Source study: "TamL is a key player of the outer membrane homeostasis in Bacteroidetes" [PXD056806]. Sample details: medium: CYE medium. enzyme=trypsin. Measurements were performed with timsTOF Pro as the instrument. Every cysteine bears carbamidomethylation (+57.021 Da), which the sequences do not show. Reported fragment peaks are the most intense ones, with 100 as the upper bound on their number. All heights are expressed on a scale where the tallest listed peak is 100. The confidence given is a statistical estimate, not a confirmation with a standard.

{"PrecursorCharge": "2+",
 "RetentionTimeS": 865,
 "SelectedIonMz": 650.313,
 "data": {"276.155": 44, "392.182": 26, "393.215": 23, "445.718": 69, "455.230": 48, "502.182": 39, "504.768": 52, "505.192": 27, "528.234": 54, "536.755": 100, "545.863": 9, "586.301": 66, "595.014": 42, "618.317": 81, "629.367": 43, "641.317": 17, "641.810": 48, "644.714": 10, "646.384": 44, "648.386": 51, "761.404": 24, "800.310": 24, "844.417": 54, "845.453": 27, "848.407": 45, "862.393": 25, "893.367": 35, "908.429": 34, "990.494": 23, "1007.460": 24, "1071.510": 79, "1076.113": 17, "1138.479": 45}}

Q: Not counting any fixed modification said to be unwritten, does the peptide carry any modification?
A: Yes, the following: oxidation on M4.

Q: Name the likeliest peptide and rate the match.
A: EVYM(ox)DEKIEK
Conf.: confident, 99%

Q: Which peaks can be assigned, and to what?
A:
mz,ion
276.16,y2
392.18,b3
445.72,y7-H2O++
618.32,p-CH4SO++
641.32,p-H2O++
646.38,y5
761.40,y6
893.37,b7-H2O
908.43,y7
1071.51,y8